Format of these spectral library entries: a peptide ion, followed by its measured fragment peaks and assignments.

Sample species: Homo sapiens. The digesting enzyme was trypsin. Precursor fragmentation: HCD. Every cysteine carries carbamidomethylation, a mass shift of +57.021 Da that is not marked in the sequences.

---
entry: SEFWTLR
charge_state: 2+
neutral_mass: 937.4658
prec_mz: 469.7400
msms:
  120.082: 42  # immonium F
  126.047: 1
  126.056: 26
  129.103: 1
  130.066: 7
  132.081: 3
  144.067: 5
  153.067: 3
  154.051: 28
  156.114: 1
  158.093: 4  # y1-NH3
  159.093: 8  # immonium W
  159.114: 1
  170.046: 3
  171.078: 21
  171.092: 1
  172.062: 3
  175.088: 11
  175.120: 31  # y1
  175.135: 1
  187.088: 5
  187.146: 6  # int(TL-CO)
  189.089: 56  # a2
  199.073: 4  # b2-H2O
  215.141: 5  # int(TL)
  217.084: 49  # b2
  231.115: 2
  271.178: 5  # y2-NH3
  288.205: 10  # y2
  300.135: 1
  306.163: 11  # int(FW-CO)
  310.191: 1
  318.147: 2
  319.132: 1
  334.157: 9  # int(FW)
  345.226: 3
  346.142: 2  # b3-H2O
  354.217: 2
  364.154: 2  # b3
  372.228: 4  # y3-NH3
  383.211: 1
  389.254: 50  # y3
  417.195: 4  # int(FWT-H2O)
  435.206: 4  # int(FWT)
  540.300: 1
  541.286: 1
  557.324: 8  # y4-H2O
  558.314: 5
  575.335: 63  # y4
  678.377: 2
  687.365: 1
  704.395: 4  # y5-H2O
  705.380: 5  # y5-NH3
  722.404: 100  # y5
  833.437: 3  # y6-H2O
Estimated confidence: probable, 90%